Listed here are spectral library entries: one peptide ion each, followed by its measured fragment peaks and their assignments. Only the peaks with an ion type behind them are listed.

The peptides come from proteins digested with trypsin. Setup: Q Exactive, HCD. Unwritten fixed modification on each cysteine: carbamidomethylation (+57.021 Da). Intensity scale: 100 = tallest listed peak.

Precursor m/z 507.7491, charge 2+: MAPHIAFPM
{247.1111, 100} (y2)
{437.1963, 21} (b4)
{522.2865, 18} (a5)
{550.2813, 20} (b5)
{621.3170, 26} (b6)
Confidence: 0.98

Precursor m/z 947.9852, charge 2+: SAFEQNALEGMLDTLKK
{197.1288, 18} (int TL-H2O)
{215.1396, 32} (int TL)
{249.1232, 16} (int FE-CO)
{275.2080, 43} (y2)
{277.1195, 52} (int FE)
{306.1448, 62} (b3)
{435.1849, 33} (b4)
{489.3424, 62} (y4)
{604.3671, 31} (y5)
{717.4446, 28} (y6)
{905.5198, 100} (y8)
{1034.5376, 53} (y9)
{1147.6514, 72} (y10)
{1218.6837, 37} (y11)
{1332.7191, 39} (y12)
{1443.7264, 17} (y13-NH3)
Confidence: 0.99

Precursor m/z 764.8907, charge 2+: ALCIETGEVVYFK
{185.1289, 48} (b2)
{294.1814, 71} (y2)
{345.1599, 100} (b3)
{387.1904, 36} (int TGEV)
{457.2470, 70} (y3)
{556.3134, 32} (y4)
{841.4499, 32} (y7)
{942.4855, 38} (y8)
{1071.5413, 42} (y9)
Confidence: 0.99